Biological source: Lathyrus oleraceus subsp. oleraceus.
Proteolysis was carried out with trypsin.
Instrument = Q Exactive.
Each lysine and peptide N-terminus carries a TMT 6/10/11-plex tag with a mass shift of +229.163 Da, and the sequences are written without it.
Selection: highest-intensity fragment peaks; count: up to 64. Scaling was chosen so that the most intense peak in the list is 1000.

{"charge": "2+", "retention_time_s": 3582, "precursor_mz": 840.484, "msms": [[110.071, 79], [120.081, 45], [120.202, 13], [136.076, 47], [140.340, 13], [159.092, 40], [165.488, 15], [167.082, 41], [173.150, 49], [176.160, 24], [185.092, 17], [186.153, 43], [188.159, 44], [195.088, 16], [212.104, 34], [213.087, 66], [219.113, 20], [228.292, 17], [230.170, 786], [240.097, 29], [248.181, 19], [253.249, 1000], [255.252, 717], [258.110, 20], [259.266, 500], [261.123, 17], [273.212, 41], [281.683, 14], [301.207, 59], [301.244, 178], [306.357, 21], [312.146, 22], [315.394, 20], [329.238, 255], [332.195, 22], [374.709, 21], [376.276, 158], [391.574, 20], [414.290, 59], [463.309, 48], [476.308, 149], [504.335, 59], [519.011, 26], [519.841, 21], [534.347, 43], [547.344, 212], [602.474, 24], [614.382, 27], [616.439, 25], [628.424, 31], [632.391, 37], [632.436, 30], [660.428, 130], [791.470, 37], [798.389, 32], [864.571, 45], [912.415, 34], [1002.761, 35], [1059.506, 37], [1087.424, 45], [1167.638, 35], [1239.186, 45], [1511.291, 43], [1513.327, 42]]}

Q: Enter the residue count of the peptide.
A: The peptide is 10 residues long.

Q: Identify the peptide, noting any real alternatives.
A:
1. VFAIMEQQQK - 0.99

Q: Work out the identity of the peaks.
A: 120.081 is immonium F, 230.170 is cleaved tag, 301.244 is a1, 329.238 is b1, 332.195 is internal FAI, 376.276 is y1, 476.308 is b2, 504.335 is y2, 547.344 is b3, 614.382 is y3-H2O, 632.391 is y3, 632.436 is a4, 660.428 is b4, 791.470 is b5

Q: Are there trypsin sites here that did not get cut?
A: No, none.